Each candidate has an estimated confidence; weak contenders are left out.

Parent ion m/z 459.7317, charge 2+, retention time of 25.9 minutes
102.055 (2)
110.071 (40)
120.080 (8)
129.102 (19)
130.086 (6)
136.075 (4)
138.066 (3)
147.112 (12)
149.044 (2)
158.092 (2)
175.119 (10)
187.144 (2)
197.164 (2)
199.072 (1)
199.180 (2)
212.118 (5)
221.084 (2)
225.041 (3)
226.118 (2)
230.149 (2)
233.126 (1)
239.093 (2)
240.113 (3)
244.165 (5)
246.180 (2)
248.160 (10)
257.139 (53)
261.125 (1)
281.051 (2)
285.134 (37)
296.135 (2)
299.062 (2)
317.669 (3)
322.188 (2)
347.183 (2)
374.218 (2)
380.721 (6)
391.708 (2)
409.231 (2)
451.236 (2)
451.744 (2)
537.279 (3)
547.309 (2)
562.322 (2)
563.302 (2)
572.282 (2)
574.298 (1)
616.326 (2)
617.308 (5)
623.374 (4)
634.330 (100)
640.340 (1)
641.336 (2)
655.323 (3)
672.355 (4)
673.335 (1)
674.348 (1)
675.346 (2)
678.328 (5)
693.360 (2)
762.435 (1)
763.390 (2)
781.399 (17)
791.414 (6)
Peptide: HFPYAQR, 99%
Theoretical neutral mass: 917.4508 Da; Mass error: -2.1 ppm; Explained intensity: 64%; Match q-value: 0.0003; Source protein: Nucleotide exchange factor SIL1 (SIL1, Q9H173); Protein positions: 299-305; Taxon: Homo sapiens; Observed mass: 917.449 Da; Order taken from the database: A5-Q6
Fragment assignments:
* 634.330 = y5
* 257.139 = a2
* 110.071 = imm(H)
* 285.134 = b2
* 781.399 = y6
* 175.119 = y1
* 120.080 = imm(F)
* 617.308 = y5-NH3
* 136.075 = imm(Y)
* 317.669 = y5²⁺
* 537.279 = y4
* 374.218 = y3
* 158.092 = y1-NH3
* 261.125 = internal PY
* 233.126 = internal PY-CO
Probably co-isolated: KLDLSDTK (2+, m/z 460.26): y1 147.112, y2 248.160, y5 563.302, b6 672.355, y6 678.328, y7 791.414

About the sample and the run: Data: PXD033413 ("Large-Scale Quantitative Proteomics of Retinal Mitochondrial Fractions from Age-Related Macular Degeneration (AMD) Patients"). Source organism: Homo sapiens. Sample details: material: retinal pigment epithelium, organelle-enriched fraction; clinical group: no AMD (Minnesota Grading System stage 1). Digestion enzyme: trypsin. Mass spectrometer: Orbitrap Fusion Lumos.